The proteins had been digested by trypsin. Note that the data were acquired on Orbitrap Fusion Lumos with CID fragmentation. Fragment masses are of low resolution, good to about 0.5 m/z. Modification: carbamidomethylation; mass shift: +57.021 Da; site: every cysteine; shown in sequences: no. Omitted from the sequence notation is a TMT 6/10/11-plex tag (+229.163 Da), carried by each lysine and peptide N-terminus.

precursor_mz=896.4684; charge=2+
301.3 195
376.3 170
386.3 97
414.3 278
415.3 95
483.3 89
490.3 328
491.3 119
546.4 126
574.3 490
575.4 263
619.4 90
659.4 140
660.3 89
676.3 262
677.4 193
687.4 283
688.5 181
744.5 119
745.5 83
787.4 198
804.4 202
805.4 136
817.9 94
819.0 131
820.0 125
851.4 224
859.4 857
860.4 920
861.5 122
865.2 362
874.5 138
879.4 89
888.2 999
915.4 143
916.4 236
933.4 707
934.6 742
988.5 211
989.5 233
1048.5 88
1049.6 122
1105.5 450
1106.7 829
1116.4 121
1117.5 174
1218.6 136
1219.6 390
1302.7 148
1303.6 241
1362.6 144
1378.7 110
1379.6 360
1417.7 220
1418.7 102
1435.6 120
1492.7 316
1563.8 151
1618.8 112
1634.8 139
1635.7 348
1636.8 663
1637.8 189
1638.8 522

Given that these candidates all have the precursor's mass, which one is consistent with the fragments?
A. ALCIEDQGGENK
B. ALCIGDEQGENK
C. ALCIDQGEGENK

B
b and y ions matched to peaks: 14 for A, 19 for B and 14 for C.

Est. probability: 99%
Marked peaks: y1 at 376.3, y2 at 490.3, y3 at 619.4, y4 at 676.3, y5 at 804.4, y6 at 933.4, y7 at 1048.5, y8 at 1105.5, y9 at 1218.6, y10 at 1378.7, b1 at 301.3, b2 at 414.3, b3 at 574.3, b4 at 687.4, b5 at 744.5, b6 at 859.4, b7 at 988.5, b8 at 1116.4, b10 at 1302.7, y5-NH3 at 787.4, y6-H2O at 915.4, y6-NH3 at 916.4, a2 at 386.3, a3 at 546.4, a4 at 659.4, precursor-NH3++ at 888.2, b2 isotope at 415.3, y2 isotope at 491.3, y5 isotope at 805.4